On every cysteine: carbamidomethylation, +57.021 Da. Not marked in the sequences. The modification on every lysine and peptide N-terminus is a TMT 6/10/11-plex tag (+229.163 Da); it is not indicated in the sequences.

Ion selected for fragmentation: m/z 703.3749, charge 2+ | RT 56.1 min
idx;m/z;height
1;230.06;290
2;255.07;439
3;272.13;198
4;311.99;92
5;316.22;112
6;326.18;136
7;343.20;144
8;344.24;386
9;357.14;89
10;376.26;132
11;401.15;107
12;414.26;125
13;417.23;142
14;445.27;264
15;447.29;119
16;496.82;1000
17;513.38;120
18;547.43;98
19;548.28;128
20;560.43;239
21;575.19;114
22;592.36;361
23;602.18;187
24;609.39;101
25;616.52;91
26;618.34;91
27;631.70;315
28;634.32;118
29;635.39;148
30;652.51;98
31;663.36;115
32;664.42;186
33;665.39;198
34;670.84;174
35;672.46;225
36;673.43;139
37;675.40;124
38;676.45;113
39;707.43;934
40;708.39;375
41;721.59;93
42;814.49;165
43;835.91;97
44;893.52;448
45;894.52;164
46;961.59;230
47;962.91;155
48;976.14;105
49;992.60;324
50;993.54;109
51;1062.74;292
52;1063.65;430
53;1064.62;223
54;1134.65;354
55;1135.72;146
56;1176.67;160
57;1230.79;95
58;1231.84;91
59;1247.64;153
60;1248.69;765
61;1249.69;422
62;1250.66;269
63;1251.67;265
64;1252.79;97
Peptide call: NTFDWVAAPR [very strong]
PTMs: only the fixed ones; Formula: C62[13C]4H97N16[15N]O17; Calculated mass: 1404.7353 Da; Precursor mass error: -0.0 ppm; Backbone bonds with an ion: 8 of 9; Measured neutral mass: 1404.735 Da; Residues whose order the peaks leave open: P9-R10
Matched peaks:
y2: 272.13
y3: 343.20
y4: 414.26
y5: 513.38
y7: 814.49
y8: 961.59
y9: 1062.74
b1: 344.24
b2: 445.27
b3: 592.36
b4: 707.43
b5: 893.52
b6: 992.60
b7: 1063.65
b8: 1134.65
a1: 316.22
b4 13C: 708.39
b5 13C: 894.52
b6 13C: 993.54
b7 13C: 1064.62
b8 13C: 1135.72

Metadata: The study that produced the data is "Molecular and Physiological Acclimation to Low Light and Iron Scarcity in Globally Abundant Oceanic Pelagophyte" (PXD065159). The sample analysed here came from Pelagomonas calceolata. Conditions of this sample: strain: CCMP1756; material: cells; medium: Aquil synthetic seawater; mixed conditions: iron replete, deplete and resupply at high and low light, day and night, plus pooled reference; fraction: 3. The protease used was trypsin. The instrument was LTQ Orbitrap Velos, and the fragmentation method was CID. The fragment scans are low resolution (about ±0.5 m/z).